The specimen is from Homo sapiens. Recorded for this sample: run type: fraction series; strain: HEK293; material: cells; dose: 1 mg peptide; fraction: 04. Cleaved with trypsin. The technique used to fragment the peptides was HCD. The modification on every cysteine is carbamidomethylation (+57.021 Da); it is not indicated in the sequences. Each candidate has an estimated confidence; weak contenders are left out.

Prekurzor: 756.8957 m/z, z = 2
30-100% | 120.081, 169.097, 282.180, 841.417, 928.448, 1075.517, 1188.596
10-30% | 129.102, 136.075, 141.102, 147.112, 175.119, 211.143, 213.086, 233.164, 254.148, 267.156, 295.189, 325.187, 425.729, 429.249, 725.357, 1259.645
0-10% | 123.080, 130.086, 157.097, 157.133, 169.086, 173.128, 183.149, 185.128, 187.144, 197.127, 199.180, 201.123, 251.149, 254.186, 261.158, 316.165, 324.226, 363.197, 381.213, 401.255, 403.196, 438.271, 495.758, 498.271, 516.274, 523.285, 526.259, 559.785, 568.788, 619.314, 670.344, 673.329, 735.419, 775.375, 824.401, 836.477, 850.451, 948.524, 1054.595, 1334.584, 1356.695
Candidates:
  [Carbamyl]-IPAIFSPAFYTSR - 99%
Modified residues: carbamylation on the N-terminus
Error: -0.3 ppm
Share of listed intensity explained: 73%
Bonds covered: 10 of 12
Protein match: TNF receptor-associated factor 2 (TRAF2, Q12933)
Location: 373-385
Neutral mass: 1511.777 Da
Labelled peaks: imm F 120.081 | a1+ 129.102 | imm Y 136.075 | PA-CO internal 141.102 | b1+ 157.097 | AI-CO internal 157.133 | PA internal 169.097 | y1+ 175.119 | AI internal 185.128 | IF-CO internal 233.164 | b2+ 254.148 | IF internal 261.158 | PAI internal 282.180 | PAF internal 316.165 | b3+ 325.187 | y3+ 363.197 | FSPA internal 403.196 | PAIF internal 429.249 | b4+ 438.271 | y4+ 526.259 | y12-NH3++ 670.344 | y5+ 673.329 | y7-NH3+ 824.401 | y7+ 841.417 | y8+ 928.448 | y9+ 1075.517 | y10+ 1188.596 | y11+ 1259.645 | y12+ 1356.695